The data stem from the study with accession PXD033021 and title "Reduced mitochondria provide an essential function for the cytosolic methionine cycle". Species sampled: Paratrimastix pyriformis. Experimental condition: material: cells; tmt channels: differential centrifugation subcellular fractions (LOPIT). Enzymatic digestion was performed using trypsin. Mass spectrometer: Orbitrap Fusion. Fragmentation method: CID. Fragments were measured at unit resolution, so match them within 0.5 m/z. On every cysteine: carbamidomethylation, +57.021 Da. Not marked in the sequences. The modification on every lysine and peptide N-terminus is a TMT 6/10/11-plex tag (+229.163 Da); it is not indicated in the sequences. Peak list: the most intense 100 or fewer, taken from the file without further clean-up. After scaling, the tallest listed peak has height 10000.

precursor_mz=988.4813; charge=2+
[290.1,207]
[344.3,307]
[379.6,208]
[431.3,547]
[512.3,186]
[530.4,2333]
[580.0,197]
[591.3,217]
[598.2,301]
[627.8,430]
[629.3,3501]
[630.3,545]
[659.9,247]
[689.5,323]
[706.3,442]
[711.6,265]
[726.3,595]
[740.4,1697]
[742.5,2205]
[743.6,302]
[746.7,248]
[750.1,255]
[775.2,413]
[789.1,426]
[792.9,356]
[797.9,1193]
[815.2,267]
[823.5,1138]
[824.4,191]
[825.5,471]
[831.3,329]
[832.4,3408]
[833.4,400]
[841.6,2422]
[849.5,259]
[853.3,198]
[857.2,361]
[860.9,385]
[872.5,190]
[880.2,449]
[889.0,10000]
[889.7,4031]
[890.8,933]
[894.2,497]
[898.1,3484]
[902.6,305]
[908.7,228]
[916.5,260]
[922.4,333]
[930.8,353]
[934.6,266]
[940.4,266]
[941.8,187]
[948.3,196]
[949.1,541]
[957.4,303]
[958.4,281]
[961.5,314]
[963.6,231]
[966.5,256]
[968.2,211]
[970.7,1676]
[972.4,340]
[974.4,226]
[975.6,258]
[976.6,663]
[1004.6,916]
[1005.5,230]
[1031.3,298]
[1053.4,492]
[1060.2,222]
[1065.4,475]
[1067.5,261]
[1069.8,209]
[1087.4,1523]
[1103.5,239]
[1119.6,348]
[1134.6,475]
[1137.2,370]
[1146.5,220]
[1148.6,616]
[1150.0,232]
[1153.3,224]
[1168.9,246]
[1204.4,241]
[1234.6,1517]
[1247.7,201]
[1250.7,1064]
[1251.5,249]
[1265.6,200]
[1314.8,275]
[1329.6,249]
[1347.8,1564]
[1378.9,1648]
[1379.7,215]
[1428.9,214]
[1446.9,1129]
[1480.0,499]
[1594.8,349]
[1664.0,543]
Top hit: NSVVLFDDMQTDSLY - 99%
Modified residues: only the fixed ones
Error: +1.7 ppm
Bond coverage: 11 of 14
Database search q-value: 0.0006
Protein: Class I SAM-dependent methyltransferase (PAPYR_8574, A0ABQ8UD19)
Position in protein: 240-254
Organism: Paratrimastix pyriformis
Observed mass: 1974.948 Da
Peptide ends: one end was not made by the enzyme
Order not shown by the fragments: T11-D12, S13-Y15
Fragment annotation: b1 (344.3) | b2 (431.3) | b3-H2O (512.3) | b3 (530.4) | b4 (629.3) | b4 iso1 (630.3) | y6 (726.3) | b5 (742.5) | b5 iso1 (743.6) | b6-NH3 (872.5) | b6 (889.7) | b6 iso1 (890.8) | y8 (972.4) | b7 (1004.6) | b7 iso1 (1005.5) | y9 (1087.4) | b8 (1119.6) | y10 (1234.6) | b9 (1250.7) | y11-H2O (1329.6) | y11 (1347.8) | b10 (1378.9) | y12 (1446.9) | b12 (1594.8)